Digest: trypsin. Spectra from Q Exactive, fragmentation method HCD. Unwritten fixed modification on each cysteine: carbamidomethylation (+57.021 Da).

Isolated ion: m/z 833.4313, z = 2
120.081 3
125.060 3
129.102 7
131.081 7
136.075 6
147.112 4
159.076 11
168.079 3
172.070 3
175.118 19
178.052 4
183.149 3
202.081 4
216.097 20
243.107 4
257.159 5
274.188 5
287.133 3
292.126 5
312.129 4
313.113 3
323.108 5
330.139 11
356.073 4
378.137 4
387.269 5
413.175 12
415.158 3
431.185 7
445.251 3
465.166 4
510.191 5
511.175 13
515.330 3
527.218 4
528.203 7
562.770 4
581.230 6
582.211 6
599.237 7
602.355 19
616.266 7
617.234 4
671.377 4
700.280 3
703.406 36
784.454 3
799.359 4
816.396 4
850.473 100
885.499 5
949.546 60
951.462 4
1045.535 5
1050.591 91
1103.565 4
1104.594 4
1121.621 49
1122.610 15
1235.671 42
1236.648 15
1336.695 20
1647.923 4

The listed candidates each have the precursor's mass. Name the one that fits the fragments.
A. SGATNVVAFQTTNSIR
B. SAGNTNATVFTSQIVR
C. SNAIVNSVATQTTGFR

B
Tally of matched b and y ions: 4 for A, 16 for B and 2 for C.

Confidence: 99%
Identified fragments: y7+ (850.473), y9+ (1050.591), y8+ (949.546), y10+ (1121.621), y11+ (1235.671), y6+ (703.406), b3+ (216.097), y5+ (602.355), y1+ (175.118), b5-H2O+ (413.175), b2+ (159.076), b4+ (330.139), b7-NH3+ (599.237), b6-NH3+ (528.203), b5+ (431.185), b7+ (616.266), a2+ (131.081), y2-NH3+ (257.159), y3+ (387.269), y2+ (274.188), b9-NH3+ (799.359), AGN internal (243.107), y10-NH3+ (1104.594), b6-H2O+ (527.218), b4-H2O+ (312.129), y4+ (515.330), b4-NH3+ (313.113), TNA internal (287.133), GN internal (172.070), F immonium (120.081), b8-NH3+ (700.280)